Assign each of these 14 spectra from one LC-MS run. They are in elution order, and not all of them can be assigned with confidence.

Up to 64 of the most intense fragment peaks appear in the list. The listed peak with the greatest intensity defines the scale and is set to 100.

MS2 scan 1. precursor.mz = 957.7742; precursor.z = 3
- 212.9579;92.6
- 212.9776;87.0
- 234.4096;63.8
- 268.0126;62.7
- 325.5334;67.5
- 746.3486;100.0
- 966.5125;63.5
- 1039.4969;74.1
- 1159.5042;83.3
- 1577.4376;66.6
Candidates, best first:
  RPQYSNPPVQGEVMEGADNQGAGEQGR, 35%
Matched peaks: b6 746.3486 | y12 1159.5042

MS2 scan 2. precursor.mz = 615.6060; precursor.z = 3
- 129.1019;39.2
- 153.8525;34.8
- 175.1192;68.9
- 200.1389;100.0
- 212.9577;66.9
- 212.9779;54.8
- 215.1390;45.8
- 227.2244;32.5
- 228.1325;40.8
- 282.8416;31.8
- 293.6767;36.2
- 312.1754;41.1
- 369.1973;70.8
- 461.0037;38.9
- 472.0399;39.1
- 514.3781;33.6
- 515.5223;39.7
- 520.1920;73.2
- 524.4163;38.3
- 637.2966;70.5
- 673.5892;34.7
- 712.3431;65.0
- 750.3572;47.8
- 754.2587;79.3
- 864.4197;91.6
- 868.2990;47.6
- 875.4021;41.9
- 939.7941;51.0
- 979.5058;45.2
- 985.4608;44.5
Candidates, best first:
  VDDGHIININSM[Oxidation]C[Trioxidation]GHR, 90%
Matched peaks: y1 175.1192 | y2 312.1754 | y3 369.1973 | y4 520.1920 | b6 637.2966 | y6 754.2587 | b8 864.4197 | y7 868.2990

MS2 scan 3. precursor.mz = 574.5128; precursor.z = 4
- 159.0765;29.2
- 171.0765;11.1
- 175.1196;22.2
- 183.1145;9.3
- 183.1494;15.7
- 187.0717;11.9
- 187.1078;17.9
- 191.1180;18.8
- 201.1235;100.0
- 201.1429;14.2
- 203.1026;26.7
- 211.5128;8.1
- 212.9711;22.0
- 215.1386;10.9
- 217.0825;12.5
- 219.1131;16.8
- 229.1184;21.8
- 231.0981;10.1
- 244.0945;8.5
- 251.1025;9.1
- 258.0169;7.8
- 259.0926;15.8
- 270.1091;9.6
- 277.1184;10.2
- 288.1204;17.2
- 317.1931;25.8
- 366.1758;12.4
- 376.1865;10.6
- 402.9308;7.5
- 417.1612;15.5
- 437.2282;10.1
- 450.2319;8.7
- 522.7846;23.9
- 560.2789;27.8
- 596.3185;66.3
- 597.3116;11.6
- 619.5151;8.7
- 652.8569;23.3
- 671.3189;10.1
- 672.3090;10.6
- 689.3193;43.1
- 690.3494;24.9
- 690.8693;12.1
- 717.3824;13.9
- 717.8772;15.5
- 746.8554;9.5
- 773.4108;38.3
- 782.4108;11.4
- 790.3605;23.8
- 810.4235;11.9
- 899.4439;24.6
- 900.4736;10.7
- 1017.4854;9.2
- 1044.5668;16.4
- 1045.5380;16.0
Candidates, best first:
  DIFAMDDKSENEPIENEAAR via the M+1 peak, 90%
Matched peaks: y1 175.1196 | a2 201.1235 | b2 229.1184 | y3 317.1931 | b3 376.1865 | y8^2 450.2319 | y5 560.2789 | y6 689.3193

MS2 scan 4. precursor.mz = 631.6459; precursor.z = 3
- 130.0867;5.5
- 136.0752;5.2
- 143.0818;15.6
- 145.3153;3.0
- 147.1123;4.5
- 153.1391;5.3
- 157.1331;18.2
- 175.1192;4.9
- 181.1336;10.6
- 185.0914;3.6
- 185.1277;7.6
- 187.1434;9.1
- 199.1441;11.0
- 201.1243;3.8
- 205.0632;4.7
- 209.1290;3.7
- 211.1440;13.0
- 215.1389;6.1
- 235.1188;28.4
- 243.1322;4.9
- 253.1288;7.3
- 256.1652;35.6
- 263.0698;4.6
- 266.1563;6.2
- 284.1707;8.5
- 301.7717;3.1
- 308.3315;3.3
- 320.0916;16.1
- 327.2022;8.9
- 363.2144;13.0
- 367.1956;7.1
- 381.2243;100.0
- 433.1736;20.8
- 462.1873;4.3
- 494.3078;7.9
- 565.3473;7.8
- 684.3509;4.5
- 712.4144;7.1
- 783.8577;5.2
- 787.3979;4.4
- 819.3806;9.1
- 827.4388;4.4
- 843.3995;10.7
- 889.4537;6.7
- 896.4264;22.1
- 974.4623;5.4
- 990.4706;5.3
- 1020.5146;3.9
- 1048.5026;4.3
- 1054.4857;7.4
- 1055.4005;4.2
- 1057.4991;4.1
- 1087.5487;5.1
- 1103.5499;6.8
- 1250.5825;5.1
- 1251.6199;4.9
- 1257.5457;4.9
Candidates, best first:
  AALAGGTTM[Oxidation]IM[Dioxidation]DFAIPHK, 90%
Matched peaks: y1-NH3 130.0867 | b2 143.0818 | y1 147.1123 | int(AL-CO) 157.1331 | int(AL) 185.1277 | int(IP) 211.1440 | int(PH) 235.1188 | b3 256.1652 | y2 284.1707 | b4 327.2022 | y3-H2O 363.2144 | y3 381.2243 | y4 494.3078 | y5 565.3473 | y6 712.4144 | y14^2 783.8577 | y15^2 819.3806 | y7 827.4388 | y8 990.4706 | y9 1103.5499 | y10 1250.5825

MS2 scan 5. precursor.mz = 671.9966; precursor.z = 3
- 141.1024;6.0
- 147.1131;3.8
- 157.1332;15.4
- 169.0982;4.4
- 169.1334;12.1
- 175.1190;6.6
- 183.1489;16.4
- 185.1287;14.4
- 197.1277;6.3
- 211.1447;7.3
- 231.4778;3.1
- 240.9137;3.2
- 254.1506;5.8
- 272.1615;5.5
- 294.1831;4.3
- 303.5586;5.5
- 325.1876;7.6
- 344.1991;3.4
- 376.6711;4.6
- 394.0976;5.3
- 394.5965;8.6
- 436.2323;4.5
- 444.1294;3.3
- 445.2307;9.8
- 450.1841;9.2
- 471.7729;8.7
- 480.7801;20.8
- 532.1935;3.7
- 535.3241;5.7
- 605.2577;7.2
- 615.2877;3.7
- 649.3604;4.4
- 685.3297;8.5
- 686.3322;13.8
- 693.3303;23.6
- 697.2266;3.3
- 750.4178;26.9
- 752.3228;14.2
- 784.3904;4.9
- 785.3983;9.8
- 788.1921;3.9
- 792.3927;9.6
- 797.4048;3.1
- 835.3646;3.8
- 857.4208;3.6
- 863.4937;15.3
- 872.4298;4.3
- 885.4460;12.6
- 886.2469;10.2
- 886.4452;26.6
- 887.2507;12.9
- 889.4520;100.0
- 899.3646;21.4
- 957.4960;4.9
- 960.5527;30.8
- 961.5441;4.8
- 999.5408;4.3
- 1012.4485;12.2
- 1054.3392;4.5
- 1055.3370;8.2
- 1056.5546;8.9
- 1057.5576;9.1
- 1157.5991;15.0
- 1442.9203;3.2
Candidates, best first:
  LAM[Dioxidation]QEFM[Oxidation]ILPVGAENFR, 85%
Matched peaks: a2 157.1332 | y1 175.1190 | b2 185.1287 | int(PVG) 254.1506 | int(PVGA) 325.1876 | y3 436.2323 | y8^2 445.2307 | b5 605.2577 | y6 693.3303 | b6 752.3228 | y7 792.3927 | b7-CH4SO 835.3646 | y8-NH3 872.4298 | y8 889.4520 | b7 899.3646 | b8 1012.4485

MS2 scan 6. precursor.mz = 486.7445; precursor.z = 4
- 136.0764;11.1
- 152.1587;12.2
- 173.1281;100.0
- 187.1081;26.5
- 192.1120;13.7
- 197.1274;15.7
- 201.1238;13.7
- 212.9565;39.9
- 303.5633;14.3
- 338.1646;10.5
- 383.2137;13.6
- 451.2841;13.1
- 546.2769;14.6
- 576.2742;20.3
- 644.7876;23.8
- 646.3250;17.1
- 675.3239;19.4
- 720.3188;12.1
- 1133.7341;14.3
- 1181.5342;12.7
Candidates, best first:
  SIQLTIHDFDVEYHAR, 90%
Matched peaks: imm Y 136.0764 | a2 173.1281 | y3^2 192.1120 | b2 201.1238 | y5^2 338.1646 | y3 383.2137 | y4 546.2769 | y10^2 644.7876 | y5 675.3239

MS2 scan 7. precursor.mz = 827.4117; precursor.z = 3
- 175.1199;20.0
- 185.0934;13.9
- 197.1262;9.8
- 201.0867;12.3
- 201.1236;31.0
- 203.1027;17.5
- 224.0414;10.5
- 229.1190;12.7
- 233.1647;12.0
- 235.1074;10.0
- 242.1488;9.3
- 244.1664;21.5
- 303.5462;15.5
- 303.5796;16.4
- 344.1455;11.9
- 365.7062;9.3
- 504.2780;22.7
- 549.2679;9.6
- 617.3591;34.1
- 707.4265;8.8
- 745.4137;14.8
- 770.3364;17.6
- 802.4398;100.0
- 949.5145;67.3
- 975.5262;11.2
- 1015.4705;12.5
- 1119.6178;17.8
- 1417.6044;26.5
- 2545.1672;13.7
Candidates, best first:
  TTAELFHTNEESGLFGQLETVR via the M+1 peak, 90%
Matched peaks: y1 175.1199 | b2-H2O 185.0934 | int(AE) 201.0867 | int(TV) 201.1236 | b2 203.1027 | int(QL) 242.1488 | y4 504.2780 | y5 617.3591 | y6 745.4137 | y7 802.4398 | y8 949.5145 | b9 1015.4705 | y10 1119.6178 | b13 1417.6044

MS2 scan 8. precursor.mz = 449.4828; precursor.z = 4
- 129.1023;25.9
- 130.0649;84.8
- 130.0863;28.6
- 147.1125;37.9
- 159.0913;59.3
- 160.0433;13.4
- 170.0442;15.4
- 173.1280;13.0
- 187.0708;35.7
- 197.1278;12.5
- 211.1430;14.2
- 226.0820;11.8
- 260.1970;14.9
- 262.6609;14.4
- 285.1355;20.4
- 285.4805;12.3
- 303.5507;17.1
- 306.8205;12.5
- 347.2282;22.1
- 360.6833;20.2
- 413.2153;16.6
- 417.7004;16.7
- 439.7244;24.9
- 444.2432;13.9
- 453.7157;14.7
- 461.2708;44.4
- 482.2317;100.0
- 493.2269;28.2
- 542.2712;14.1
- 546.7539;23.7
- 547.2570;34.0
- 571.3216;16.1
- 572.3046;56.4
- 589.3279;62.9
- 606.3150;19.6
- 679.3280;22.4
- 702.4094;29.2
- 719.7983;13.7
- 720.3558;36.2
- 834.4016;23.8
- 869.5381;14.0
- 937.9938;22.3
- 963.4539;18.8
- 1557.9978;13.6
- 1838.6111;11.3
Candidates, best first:
  HFHALGGWGELQNSIK via the M+1 peak, 99%
Matched peaks: y1-H2O 129.1023 | y1-NH3 130.0863 | y1 147.1125 | imm W 159.0913 | int(GE) 187.0708 | y2 260.1970 | b2 285.1355 | y3 347.2282 | b7^2 360.6833 | y4-NH3 444.2432 | b8^2 453.7157 | y4 461.2708 | b9^2 482.2317 | b4 493.2269 | b10^2 546.7539 | b10^2 iso1 547.2570 | y5-H2O 571.3216 | y5-NH3 572.3046 | y5 589.3279 | b5 606.3150 | y6 702.4094 | b7 720.3558 | b9 963.4539

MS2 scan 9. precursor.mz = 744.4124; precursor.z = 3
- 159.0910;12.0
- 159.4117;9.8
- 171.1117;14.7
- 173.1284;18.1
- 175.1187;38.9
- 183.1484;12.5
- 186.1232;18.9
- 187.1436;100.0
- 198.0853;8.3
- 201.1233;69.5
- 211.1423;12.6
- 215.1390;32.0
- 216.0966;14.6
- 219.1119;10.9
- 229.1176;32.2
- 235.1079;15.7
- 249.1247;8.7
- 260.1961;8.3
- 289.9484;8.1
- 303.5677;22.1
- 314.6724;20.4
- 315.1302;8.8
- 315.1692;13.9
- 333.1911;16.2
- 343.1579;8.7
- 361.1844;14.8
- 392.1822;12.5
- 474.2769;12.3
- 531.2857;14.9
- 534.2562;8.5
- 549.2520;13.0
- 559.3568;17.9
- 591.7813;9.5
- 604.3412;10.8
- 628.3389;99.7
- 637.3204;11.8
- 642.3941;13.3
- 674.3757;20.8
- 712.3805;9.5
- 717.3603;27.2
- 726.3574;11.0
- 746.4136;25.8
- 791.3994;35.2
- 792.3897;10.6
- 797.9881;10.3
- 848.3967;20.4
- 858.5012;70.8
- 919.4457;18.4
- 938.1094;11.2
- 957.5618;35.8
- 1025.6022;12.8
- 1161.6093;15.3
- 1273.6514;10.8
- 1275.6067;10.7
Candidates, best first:
  VAFGKPLVEQGM[Oxidation]VLADIALSR via the M+1 peak, 90%
Matched peaks: b2 171.1117 | y1 175.1187 | int(EQG) 315.1302 | int(FGK) 333.1911 | y5 559.3568 | b12-H2O^2 628.3389 | b12^2 637.3204 | y6 674.3757 | y8 858.5012 | y9 957.5618 | y11 1161.6093 | b12 1273.6514

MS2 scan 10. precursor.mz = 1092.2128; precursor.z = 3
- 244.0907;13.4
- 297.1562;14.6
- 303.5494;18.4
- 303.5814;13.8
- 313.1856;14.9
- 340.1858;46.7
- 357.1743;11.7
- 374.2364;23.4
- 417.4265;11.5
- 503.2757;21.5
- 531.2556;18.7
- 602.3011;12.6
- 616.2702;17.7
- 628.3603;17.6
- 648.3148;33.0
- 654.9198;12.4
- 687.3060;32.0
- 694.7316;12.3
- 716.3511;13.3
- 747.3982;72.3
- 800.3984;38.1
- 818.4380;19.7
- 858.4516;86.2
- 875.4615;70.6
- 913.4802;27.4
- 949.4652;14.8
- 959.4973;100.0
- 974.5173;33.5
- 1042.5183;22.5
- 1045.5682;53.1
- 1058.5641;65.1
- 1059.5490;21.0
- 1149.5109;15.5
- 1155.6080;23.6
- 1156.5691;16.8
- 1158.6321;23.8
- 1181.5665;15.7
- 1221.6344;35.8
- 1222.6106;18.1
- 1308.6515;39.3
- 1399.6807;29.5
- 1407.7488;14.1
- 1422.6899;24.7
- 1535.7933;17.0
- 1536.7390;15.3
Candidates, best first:
  YSHDIALLELDEPLELNSYVTPIC[Propionamide]IADR via the M+1 peak, 98%
Matched peaks: int(EPL) 340.1858 | int(ELN) 357.1743 | b5 616.2702 | y5 648.3148 | b6 687.3060 | b7 800.3984 | y7 858.4516 | b8 913.4802 | y8 959.4973 | b9 1042.5183 | y9 1058.5641 | b10 1155.6080 | y10 1221.6344 | y11 1308.6515 | b12 1399.6807 | y12 1422.6899 | y13 1535.7933

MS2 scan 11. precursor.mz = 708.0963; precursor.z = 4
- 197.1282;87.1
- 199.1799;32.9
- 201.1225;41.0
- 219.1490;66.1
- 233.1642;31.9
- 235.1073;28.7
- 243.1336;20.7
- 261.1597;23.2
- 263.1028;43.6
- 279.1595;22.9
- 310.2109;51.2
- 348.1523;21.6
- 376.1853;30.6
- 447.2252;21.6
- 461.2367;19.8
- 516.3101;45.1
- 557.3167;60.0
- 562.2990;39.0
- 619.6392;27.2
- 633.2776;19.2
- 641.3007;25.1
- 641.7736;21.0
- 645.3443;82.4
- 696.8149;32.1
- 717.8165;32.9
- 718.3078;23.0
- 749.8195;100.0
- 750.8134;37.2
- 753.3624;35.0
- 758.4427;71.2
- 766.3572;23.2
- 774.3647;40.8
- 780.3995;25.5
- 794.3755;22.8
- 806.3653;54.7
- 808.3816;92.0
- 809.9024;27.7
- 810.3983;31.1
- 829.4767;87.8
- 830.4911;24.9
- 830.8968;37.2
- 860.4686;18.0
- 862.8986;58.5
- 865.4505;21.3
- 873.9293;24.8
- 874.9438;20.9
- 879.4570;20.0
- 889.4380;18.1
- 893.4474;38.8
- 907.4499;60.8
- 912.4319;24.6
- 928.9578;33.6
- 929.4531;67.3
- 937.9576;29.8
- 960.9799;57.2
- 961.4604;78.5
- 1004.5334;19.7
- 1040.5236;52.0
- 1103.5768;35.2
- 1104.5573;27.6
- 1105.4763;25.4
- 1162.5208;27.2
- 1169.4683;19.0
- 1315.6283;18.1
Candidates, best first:
  LPYSPSYVPVILSELSDHM[Oxidation]TFMER via the M+2 peak, 60%
  LPYSPSYVPVILSELSDHMTFM[Oxidation]ER via the M+2 peak, 30%
Too few site-determining ions to place the modification firmly.
Matched peaks for the leading candidate: int(PVI) 310.2109 | int(PYS) 348.1523 | int(PSYV) 447.2252 | b4 461.2367 | y10^2 641.7736 | y12-CH4SO^2 717.8165 | y12^2 749.8195 | y13^2 806.3653 | b7 808.3816 | y14-CH4SO^2 830.8968 | y14^2 862.8986 | a8 879.4570 | b8-H2O 889.4380 | b8 907.4499 | y15^2 912.4319 | b10 1103.5768 | y9 1169.4683

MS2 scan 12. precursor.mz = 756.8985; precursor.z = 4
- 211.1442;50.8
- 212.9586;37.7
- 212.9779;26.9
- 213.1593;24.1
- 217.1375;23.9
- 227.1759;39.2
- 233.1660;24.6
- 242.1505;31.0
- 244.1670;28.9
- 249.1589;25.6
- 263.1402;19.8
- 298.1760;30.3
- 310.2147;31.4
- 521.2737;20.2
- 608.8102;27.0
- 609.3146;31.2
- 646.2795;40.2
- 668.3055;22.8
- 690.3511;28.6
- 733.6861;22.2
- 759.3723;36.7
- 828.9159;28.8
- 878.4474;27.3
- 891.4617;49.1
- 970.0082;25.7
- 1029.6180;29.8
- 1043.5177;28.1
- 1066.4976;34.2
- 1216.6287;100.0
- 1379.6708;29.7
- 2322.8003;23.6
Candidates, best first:
  IMDATNILVSPLVYLYPDIPKEDAFGK via the M+2 peak, 60%
Matched peaks: a2 217.1375 | int(SPL) 298.1760 | int(PLV) 310.2147 | y11^2 608.8102 | y11^2 iso1 609.3146 | b6 646.2795 | y12^2 690.3511 | b7 759.3723 | y8 891.4617 | y11 1216.6287 | y12 1379.6708

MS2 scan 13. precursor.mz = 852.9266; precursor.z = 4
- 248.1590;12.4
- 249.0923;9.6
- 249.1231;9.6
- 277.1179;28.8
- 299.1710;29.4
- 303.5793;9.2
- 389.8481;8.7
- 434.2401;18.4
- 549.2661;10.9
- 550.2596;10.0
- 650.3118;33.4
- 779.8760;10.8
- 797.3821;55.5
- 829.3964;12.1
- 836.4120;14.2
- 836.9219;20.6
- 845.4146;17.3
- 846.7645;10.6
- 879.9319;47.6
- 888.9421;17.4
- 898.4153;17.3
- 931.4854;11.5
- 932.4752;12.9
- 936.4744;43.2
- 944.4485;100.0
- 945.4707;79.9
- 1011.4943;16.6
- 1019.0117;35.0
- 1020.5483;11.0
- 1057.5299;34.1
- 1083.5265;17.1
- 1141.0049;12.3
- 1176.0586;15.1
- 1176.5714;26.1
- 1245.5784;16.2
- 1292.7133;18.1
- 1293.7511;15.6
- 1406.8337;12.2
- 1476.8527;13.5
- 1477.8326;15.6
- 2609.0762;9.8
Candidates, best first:
  M[Oxidation]TVIHGGADIPHPFSISLFEGQLFFTDWTK via the M+1 peak, 95%
Matched peaks: y2 248.1590 | b2 249.0923 | int(FT) 249.1231 | int(FE) 277.1179 | int(GQL) 299.1710 | y3 434.2401 | y4 549.2661 | y5 650.3118 | b15-H2O^2 779.8760 | y6 797.3821 | b16-H2O^2 836.4120 | b16^2 845.4146 | b17-H2O^2 879.9319 | b17^2 888.9421 | b9 898.4153 | b18-H2O^2 936.4744 | y7 944.4485 | b18^2 945.4707 | b10 1011.4943 | b19^2 1019.0117 | y8 1057.5299 | b20^2 1083.5265 | b22^2 1176.0586

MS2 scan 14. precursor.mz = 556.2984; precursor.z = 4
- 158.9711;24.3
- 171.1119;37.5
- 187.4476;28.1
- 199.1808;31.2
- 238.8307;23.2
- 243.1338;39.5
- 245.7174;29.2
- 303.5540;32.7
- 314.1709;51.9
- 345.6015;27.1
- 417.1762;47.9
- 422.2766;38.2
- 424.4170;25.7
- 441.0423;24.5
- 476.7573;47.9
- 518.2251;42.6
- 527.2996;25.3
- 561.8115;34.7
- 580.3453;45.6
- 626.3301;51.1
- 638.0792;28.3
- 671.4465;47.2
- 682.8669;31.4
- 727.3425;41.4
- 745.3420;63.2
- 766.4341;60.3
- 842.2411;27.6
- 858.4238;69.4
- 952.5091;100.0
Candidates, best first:
  TPGFDVAGIIEAVGESVSAFKK, 90%
Matched peaks: a2 171.1119 | int(IE) 243.1338 | int(IEA) 314.1709 | int(PGFD) 417.1762 | y3 422.2766 | y9^2 476.7573 | b5 518.2251 | y11^2 561.8115 | y5 580.3453 | y12^2 626.3301 | y13^2 682.8669 | b8-H2O 727.3425 | b8 745.3420 | y7 766.4341 | b9 858.4238 | y9 952.5091

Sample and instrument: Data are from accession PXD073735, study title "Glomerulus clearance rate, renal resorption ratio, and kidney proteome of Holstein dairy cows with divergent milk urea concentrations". The origin of the sample is Bos taurus. Experimental condition: strain: German Holstein; material: kidney cortex and medulla; medium: total mixed ration, 15% crude protein. Protease: trypsin. These spectra were measured on Q Exactive HF.